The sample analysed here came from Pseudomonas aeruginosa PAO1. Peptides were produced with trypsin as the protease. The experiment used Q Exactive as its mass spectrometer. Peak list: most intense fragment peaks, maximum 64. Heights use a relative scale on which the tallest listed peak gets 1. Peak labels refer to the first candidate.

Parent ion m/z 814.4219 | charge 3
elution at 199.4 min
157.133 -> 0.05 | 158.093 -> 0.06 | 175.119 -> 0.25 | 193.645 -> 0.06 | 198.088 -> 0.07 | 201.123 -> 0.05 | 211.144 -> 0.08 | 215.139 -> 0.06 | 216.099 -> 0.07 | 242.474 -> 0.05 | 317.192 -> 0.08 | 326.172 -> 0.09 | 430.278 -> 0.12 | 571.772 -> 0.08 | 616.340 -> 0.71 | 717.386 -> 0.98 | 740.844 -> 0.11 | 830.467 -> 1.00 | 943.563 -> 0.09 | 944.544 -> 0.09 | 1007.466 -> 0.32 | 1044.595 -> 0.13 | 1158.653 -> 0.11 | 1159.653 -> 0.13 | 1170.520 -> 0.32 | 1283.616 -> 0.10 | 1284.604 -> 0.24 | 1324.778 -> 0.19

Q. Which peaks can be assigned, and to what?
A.
175.119: y1
317.192: y3
430.278: y4
616.340: y6
717.386: y7
830.467: y8
943.563: y9
1044.595: y10
1158.653: y11
1007.466: b9
1170.520: b10
1283.616: b11
158.093: y1-NH3
740.844: b13-H2O²⁺
198.088: int(NT-H2O)
215.139: int(TL)
216.099: int(NT)
326.172: int(PEV)
1159.653: y11 isotope

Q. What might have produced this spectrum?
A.
- MQGHPEVIDYLNTLLTGELAAR - 99%

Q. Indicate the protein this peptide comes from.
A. Bacterial ferritin (ftnA, Q9HWF9), residues 1 to 22.

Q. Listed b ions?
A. b9, b10 and b11.

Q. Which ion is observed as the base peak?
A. You are looking at y8 at m/z 830.467, which corresponds to the last 8 residues (LTGELAAR), charge 1+.

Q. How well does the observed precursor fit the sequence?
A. Calc. m/z 814.4213, error +0.7 ppm.